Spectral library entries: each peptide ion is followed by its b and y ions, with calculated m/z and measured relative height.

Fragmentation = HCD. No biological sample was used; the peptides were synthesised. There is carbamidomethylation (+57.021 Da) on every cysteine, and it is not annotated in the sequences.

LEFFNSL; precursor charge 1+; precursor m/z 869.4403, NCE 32
<pre>
  (243.134, 100%) (b2)
  (390.202, 51%) (b3)
  (333.177, 10%) (y3)
  (219.134, 7%) (y2)
  (537.271, 4%) (b4)
  (480.245, 3%) (y4)
  (627.314, 3%) (y5)
  (651.314, 2%) (b5)
  (738.346, 2%) (b6)
</pre>

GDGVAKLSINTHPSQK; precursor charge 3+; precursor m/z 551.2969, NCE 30
<pre>
  (459.256, 100%) (y4)
  (662.373, 82%) (y12++)
  (626.854, 39%) (y11++)
  (740.418, 36%) (y14++)
  (562.807, 25%) (y10++)
  (230.077, 21%) (b3)
  (173.056, 18%) (b2)
  (597.317, 18%) (b12++)
  (811.406, 18%) (y7)
  (147.113, 14%) (y1)
  (298.661, 14%) (y5++)
  (329.146, 14%) (b4)
  (596.315, 14%) (y5)
  (728.394, 14%) (b8)
  (406.206, 11%) (y7++)
  (506.265, 11%) (y9++)
  (697.363, 11%) (y6)
  (753.389, 11%) (b15++)
  (1011.522, 11%) (y9)
  (1124.606, 11%) (y10)
  (349.185, 7%) (y6++)
  (362.203, 7%) (y3)
  (400.183, 7%) (b5)
  (462.749, 7%) (y8++)
  (641.362, 7%) (b7)
  (689.360, 7%) (b14++)
  (711.907, 7%) (y13++)
  (841.478, 7%) (b9)
  (1056.568, 7%) (b11)
  (528.278, 4%) (b6)
  (924.490, 4%) (y8)
  (955.521, 4%) (b10)
</pre>

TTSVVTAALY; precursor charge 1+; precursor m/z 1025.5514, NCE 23
<pre>
  (844.477, 100%) (b9)
  (731.393, 66%) (b8)
  (660.356, 23%) (b7)
  (488.271, 12%) (b5)
  (538.287, 10%) (y5)
  (637.356, 8%) (y6)
  (389.203, 6%) (b4)
  (589.319, 6%) (b6)
</pre>

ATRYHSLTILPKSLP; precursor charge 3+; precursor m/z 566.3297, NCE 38
<pre>
  (116.071, 100%) (y1)
  (358.677, 58%) (b6++)
  (465.743, 53%) (b8++)
  (315.161, 29%) (b5++)
  (629.315, 27%) (b5)
  (1156.647, 27%) (b10)
  (541.334, 22%) (y5)
  (415.219, 20%) (b7++)
  (522.285, 17%) (b9++)
  (716.347, 16%) (b6)
  (1043.563, 16%) (b9)
  (578.827, 11%) (b10++)
  (229.155, 10%) (y2)
  (930.479, 10%) (b8)
  (173.092, 8%) (b2)
  (734.917, 8%) (b13++)
  (829.432, 6%) (b7)
  (654.419, 5%) (y6)
  (444.282, 4%) (y4)
  (492.257, 4%) (b4)
  (329.193, 3%) (b3)
</pre>

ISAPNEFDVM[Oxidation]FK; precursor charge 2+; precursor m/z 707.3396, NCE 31
<pre>
  (571.763, 100%) (y9++)
  (1142.519, 30%) (y9)
  (1045.466, 23%) (y8)
  (802.380, 22%) (y6)
  (540.285, 18%) (y4)
  (931.423, 17%) (y7)
  (607.282, 15%) (y10++)
  (655.312, 15%) (y5)
  (441.217, 14%) (y3)
  (201.123, 9%) (b2)
  (294.181, 9%) (y2)
  (1300.588, 7%) (y11)
  (1213.556, 5%) (y10)
  (147.113, 4%) (y1)
  (272.160, 1%) (b3)
</pre>

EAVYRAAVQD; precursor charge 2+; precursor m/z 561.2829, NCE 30
<pre>
  (860.462, 100%) (b8)
  (262.103, 59%) (y2)
  (822.410, 56%) (y7)
  (201.087, 48%) (b2)
  (761.394, 38%) (b7)
  (921.479, 37%) (y8)
  (134.045, 22%) (y1)
  (659.347, 17%) (y6)
  (300.155, 13%) (b3)
  (619.320, 10%) (b5)
  (690.357, 10%) (b6)
  (988.521, 7%) (b9)
  (381.201, 6%) (b7++)
  (992.516, 3%) (y9)
  (461.243, 2%) (y8++)
  (494.764, 2%) (b9++)
  (503.246, 2%) (y5)
</pre>

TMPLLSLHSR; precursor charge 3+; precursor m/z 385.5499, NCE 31
<pre>
  (712.410, 100%) (y6)
  (599.326, 83%) (y5)
  (825.494, 41%) (y7)
  (399.210, 22%) (y3)
  (512.294, 16%) (y4)
  (262.151, 14%) (y2)
  (175.119, 12%) (y1)
  (356.709, 12%) (y6++)
  (300.167, 10%) (y5++)
  (233.095, 7%) (b2)
  (413.251, 7%) (y7++)
  (461.777, 7%) (y8++)
  (200.109, 6%) (y3++)
  (256.651, 3%) (y4++)
</pre>

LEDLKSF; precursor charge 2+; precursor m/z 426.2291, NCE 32
<pre>
  (166.086, 100%) (y1)
  (381.213, 90%) (y3)
  (738.367, 46%) (y6)
  (243.134, 45%) (b2)
  (609.324, 42%) (y5)
  (358.161, 39%) (b3)
  (494.297, 33%) (y4)
  (253.118, 21%) (y2)
  (369.687, 17%) (y6++)
</pre>

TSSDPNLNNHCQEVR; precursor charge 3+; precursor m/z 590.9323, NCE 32
<pre>
  (690.826, 100%) (y11++)
  (691.319, 68%) (y5)
  (791.855, 24%) (y13++)
  (189.087, 22%) (b2)
  (274.187, 10%) (y2)
  (642.299, 10%) (y10++)
  (748.339, 10%) (y12++)
  (1056.464, 10%) (y8)
  (585.278, 9%) (y9++)
  (835.371, 9%) (y14++)
  (942.421, 7%) (y7)
  (828.378, 6%) (y6)
  (175.119, 5%) (y1)
  (528.736, 4%) (y8++)
  (391.146, 3%) (b4)
  (531.289, 3%) (y4)
  (1169.548, 3%) (y9)
  (403.230, 2%) (y3)
  (829.369, 2%) (b8)
  (943.412, 2%) (b9)
  (1283.591, 2%) (y10)
  (414.693, 1%) (y6++)
</pre>

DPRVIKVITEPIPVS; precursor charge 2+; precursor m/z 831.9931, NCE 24
<pre>
  (774.480, 100%) (y14++)
  (302.171, 15%) (y3)
  (681.411, 6%) (b12++)
  (512.308, 3%) (y5)
  (779.472, 3%) (b14++)
  (1361.815, 2%) (b12)
  (1151.678, 1%) (b10)
</pre>

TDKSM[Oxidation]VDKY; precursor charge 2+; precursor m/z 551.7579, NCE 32
<pre>
  (443.721, 100%) (y7++)
  (758.339, 97%) (y6)
  (793.340, 90%) (b7)
  (501.234, 85%) (y8++)
  (310.176, 80%) (y2)
  (182.081, 78%) (y1)
  (678.313, 42%) (b6)
  (217.082, 40%) (b2)
  (579.244, 40%) (b5)
  (345.177, 39%) (b3)
  (425.203, 39%) (y3)
</pre>

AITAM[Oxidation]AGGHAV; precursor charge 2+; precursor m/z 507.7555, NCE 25
<pre>
  (415.695, 100%) (y9++)
  (830.383, 72%) (y9)
  (185.128, 61%) (b2)
  (658.298, 33%) (y7)
  (511.262, 32%) (y6)
  (440.225, 26%) (y5)
  (729.335, 25%) (y8)
  (286.176, 24%) (b3)
  (329.652, 22%) (y7++)
  (365.171, 11%) (y8++)
  (472.237, 9%) (y10++)
  (357.213, 7%) (b4)
  (383.204, 6%) (y4)
  (504.249, 6%) (b5)
  (413.697, 5%) (b9++)
  (449.216, 5%) (b10++)
  (326.182, 4%) (y3)
  (575.286, 4%) (b6)
  (189.123, 3%) (y2)
  (632.307, 1%) (b7)
  (826.388, 1%) (b9)
</pre>

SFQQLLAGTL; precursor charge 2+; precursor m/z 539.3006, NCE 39
<pre>
  (132.102, 100%) (y1)
  (233.150, 61%) (y2)
  (235.108, 42%) (b2)
  (363.166, 37%) (b3)
  (491.225, 35%) (b4)
  (604.309, 35%) (b5)
  (290.171, 11%) (y3)
  (474.292, 6%) (y5)
  (717.393, 6%) (b6)
  (361.208, 4%) (y4)
</pre>

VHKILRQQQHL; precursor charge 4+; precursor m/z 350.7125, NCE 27
<pre>
  (434.258, 100%) (y10+++)
  (461.764, 23%) (y7++)
  (518.307, 17%) (y8++)
  (237.135, 16%) (b2)
  (582.354, 15%) (y9++)
  (132.102, 9%) (y1)
  (269.161, 8%) (y2)
  (405.222, 8%) (y6++)
  (566.341, 6%) (b9++)
  (365.230, 4%) (b3)
  (397.219, 3%) (y3)
  (502.312, 3%) (b8++)
  (388.572, 2%) (y9+++)
  (423.583, 2%) (b10+++)
  (478.314, 2%) (b4)
</pre>